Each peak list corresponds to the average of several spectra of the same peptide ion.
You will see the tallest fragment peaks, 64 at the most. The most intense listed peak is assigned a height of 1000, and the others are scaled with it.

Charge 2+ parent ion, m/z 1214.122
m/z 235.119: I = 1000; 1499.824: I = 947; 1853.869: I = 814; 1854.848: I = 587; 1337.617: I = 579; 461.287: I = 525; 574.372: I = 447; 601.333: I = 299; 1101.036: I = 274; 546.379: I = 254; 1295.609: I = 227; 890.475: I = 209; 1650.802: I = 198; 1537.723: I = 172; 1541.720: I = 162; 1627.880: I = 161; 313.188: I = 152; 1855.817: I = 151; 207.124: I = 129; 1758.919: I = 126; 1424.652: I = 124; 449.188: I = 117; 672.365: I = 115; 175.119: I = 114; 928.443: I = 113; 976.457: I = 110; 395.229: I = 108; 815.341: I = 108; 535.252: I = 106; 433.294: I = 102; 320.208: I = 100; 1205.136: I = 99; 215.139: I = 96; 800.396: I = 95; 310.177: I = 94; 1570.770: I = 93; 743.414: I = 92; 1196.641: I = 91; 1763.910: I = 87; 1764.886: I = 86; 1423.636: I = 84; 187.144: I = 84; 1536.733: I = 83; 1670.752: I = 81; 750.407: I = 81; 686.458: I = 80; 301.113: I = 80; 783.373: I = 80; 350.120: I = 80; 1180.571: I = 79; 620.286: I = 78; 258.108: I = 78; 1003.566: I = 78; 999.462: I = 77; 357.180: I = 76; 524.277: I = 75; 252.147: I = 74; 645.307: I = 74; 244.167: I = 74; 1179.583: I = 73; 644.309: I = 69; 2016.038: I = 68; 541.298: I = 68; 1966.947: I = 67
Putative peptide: LLPHIPADQFPAQALAC(cam)EL(diox)YK
How sure: high
Chemical formula: C111H171N27O32S; Calculated monoisotopic mass: 2426.2304 Da; Cleavages seen: 9 of 20; Organism: Escherichia coli
Peaks accounted for:
y2	310.177
int QAL	313.188
a4	433.294
b4	461.287
a5	546.379
b5	574.372
b14^2	750.407
y6	815.341
y7	928.443
y8	999.462
y19^2	1101.036
y10-18	1180.571
parent-18^2	1205.136
y11	1295.609
y12-18	1424.652
b14	1499.824
y13	1570.770
y16	1853.869
y16+i	1854.848
y17	1966.947

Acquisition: Sample from Escherichia coli. MS2 fragmentation method: HCD.